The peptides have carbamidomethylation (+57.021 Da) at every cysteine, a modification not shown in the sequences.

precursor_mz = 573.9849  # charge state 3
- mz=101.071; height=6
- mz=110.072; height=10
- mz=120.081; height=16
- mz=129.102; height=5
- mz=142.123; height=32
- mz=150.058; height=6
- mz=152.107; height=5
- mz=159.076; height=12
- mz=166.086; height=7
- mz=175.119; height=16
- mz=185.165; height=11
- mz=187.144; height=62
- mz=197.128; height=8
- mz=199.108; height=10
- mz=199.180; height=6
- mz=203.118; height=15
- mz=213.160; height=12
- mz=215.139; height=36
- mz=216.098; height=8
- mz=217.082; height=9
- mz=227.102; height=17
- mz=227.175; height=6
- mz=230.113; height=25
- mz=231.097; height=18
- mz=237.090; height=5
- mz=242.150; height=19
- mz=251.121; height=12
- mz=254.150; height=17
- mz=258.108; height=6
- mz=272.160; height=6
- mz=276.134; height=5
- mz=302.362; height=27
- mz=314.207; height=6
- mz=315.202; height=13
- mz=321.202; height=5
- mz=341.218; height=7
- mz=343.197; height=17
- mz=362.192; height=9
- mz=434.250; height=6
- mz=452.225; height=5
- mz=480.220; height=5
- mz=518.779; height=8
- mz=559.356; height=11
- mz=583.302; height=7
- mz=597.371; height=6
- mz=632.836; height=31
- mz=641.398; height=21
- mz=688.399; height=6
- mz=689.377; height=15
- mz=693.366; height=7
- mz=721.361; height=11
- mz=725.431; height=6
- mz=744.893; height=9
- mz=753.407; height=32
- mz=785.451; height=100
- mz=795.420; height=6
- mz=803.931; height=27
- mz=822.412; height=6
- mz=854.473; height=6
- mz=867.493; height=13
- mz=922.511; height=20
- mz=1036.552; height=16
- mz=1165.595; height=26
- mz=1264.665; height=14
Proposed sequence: ITGAIVENHPEASLLR, very strong, 99%
Modified residues: none; Precursor mass error: +0.8 ppm; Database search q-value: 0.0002; Specificity: one end was not made by the enzyme; Order taken from the database: A12-L15
Peaks accounted for:
785.451 y7
187.144 a2
215.139 b2
753.407 y14++
632.836 y11++
803.931 y15++
1165.595 y10
230.113 int(TGA)
922.511 y8
242.150 int(GAI)
227.102 int(PE)
254.150 b3-H2O
343.197 b4
175.119 y1
1036.552 y9
689.377 y12++
1264.665 y11
315.202 a4
213.160 int(IV)
159.076 int(TG)
185.165 int(IV-CO)
559.356 y5
110.072 immonium H
199.108 int(PE-CO)
744.893 y14-NH3++
197.128 b2-H2O
518.779 y9++
583.302 y10++
341.218 int(GAIV)
227.175 int(LL)
272.160 b3
314.207 int(SLL)
795.420 y15-NH3++
199.180 int(LL-CO)
688.399 y6
480.220 int(VENH)

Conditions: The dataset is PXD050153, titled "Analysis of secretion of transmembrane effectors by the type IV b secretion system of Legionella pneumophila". The specimen is from Legionella pneumophila. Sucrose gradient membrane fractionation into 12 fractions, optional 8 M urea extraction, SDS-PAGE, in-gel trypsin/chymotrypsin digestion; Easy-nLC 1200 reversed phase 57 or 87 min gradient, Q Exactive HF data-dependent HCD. Digestion was done with trypsin. MS/MS fragmentation: HCD.